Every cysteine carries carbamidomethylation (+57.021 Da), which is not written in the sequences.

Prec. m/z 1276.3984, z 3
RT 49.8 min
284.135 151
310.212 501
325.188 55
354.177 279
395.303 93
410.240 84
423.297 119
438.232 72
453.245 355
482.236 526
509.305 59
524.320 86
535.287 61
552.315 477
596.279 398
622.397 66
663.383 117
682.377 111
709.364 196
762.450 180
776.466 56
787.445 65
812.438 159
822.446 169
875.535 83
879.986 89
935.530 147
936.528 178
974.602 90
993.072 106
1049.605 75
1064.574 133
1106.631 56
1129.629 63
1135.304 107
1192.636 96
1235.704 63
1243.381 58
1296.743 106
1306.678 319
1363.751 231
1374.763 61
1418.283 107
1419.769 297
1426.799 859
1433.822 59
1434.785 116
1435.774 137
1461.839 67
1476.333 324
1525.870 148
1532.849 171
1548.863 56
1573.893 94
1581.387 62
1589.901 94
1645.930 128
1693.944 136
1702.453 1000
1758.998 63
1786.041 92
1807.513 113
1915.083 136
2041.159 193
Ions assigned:
284.135	y2 +HQ
482.236	y4 +PT
596.279	y5 +N
709.364	y6 +L
822.446	y7 +L
935.530	y8 +L
1064.574	y9 +E
1192.636	y10 +Q
1306.678	y11 +N
1419.769	y12 +L
1532.849	y13 +L
1645.930	y14 +L
2041.159	y18
1296.743	y23(2+)
1426.799	y25(2+) +PY
1476.333	y26(2+) +V
1525.870	y27(2+) +V
1589.901	y28(2+) +Q
1702.453	y30(2+) +PQ
1758.998	y31(2+) +I
1807.513	y32(2+) +P
310.212	b3 +VLP
423.297	b4 +I
776.466	b7 +PQQ
875.535	b8 +V
974.602	b9 +V
1786.041	b16
1418.283	y25-NH3(2+)
1581.387	y28-NH3(2+)
1693.944	y30-NH3(2+)
395.303	a4
325.188	internal-PVQ
354.177	internal-PQQ
453.245	internal-PQQV
552.315	internal-PQQVV
622.397	internal-PVQALL
663.383	internal-PIPQQV
936.528	y8 M+1
Proposed sequence: VLPIPQQVVPYPQRAVPVQALLLNQELLLNPTHQ selected as M+1
Posterior probability: 90%
Competing matches: -
PTMs: none; Formula: C177H289N47O47; Calculated mass: 3825.1669 Da; Share of listed intensity explained: 78%; Cleavages seen: 21 of 33; Precursor neutral mass: 3826.173 Da (M+1 peak)

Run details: The specimen is from Homo sapiens. Recorded for this sample: material: breast milk. These are HCD spectra.